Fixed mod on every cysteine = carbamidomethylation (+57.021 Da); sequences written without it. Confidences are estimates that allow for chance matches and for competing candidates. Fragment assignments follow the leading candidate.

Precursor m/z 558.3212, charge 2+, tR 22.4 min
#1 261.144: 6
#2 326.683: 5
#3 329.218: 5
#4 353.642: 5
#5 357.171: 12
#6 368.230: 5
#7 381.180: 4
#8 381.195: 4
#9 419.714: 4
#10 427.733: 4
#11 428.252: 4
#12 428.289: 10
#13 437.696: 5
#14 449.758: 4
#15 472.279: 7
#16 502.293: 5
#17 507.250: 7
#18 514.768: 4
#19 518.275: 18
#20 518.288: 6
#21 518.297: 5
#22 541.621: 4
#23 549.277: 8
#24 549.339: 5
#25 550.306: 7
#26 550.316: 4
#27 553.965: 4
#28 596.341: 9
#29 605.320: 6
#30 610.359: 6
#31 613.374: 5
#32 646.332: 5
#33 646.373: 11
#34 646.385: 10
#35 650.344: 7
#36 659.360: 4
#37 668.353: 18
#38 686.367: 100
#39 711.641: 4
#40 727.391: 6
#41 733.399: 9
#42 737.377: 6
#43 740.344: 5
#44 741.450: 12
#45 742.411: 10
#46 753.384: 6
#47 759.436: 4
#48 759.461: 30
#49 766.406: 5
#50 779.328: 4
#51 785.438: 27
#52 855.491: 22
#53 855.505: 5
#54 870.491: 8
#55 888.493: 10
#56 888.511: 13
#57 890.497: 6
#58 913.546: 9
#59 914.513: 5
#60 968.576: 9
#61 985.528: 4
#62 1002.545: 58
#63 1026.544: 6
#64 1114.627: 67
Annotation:
y2 +LE	261.144
y4 +KE	518.288
y5 +K	646.373
y6 +I	759.461
y7 +E	888.511
y8 +N	1002.545
b3 +INE	357.171
b7	855.491
b7 2+	428.252
b8 +L	968.576
y6-H2O	741.450
y7-H2O	870.491
y8-NH3	985.528
First choice: INEIKKELE, 0.99
Modifications: none
Elemental formula: C49H86N12O17
Mass error: +4.0 ppm
Matched intensity: 28%
Bond coverage: 7 of 8
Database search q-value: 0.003
Measured neutral mass: 1114.628 Da

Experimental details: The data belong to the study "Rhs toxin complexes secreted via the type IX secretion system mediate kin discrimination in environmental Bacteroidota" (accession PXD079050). Taxon: Chryseobacterium nematophagum. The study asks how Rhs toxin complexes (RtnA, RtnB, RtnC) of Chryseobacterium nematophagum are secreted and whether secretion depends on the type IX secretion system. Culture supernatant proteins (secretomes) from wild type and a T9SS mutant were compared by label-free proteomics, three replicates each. Conditions of this sample: material: culture supernatant (secreted proteins); time: overnight culture; extract: TCA precipitation. The digestion used trypsin. Measurements were performed with timsTOF HT as the instrument.